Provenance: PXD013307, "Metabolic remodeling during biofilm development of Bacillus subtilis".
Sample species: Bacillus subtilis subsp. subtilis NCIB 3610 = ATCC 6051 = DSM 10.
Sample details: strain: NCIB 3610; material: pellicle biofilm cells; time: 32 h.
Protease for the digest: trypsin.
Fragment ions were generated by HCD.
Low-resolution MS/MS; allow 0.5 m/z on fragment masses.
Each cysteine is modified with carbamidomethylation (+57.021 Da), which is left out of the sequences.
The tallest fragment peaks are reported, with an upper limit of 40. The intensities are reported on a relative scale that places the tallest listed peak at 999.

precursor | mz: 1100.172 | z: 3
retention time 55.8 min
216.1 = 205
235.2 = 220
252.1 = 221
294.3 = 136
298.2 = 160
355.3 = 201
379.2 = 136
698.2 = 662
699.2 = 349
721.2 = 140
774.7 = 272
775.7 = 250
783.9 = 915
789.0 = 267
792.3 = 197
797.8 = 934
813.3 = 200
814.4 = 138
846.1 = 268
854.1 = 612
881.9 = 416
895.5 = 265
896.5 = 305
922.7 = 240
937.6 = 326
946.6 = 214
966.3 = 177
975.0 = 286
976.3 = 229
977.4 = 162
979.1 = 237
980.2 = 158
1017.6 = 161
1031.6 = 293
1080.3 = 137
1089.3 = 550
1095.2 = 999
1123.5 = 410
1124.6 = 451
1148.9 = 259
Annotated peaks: 698.2 (y(6)), 813.3 (y(7) +D), 976.3 (y(8) +Y), 1123.5 (y(9) +F), 979.1 (y(17)(2+)), 216.1 (b(2) +NT), 379.2 (b(3) +Y), 797.8 (b(12)(2+)), 846.1 (b(13)(2+) +P), 895.5 (b(14)(2+) +V), 699.2 (y(6) 13C), 977.4 (y(8) 13C)
Rank 1: NTYWDDRYLDNHPVTGIDFYDAFAYAR
Reliability: strong
Runners-up: n/a
Mods: none
Chemical formula: C152H204N38O46
Calculated monoisotopic mass: 3297.4792 Da
Bonds covered: 10 of 26
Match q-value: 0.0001
Taxon: Bacillus subtilis
Neutral mass: 3297.494 Da
Stretches of unproven order: N1-T2, W4-D10, N11-H12, T15-D18, A22-R27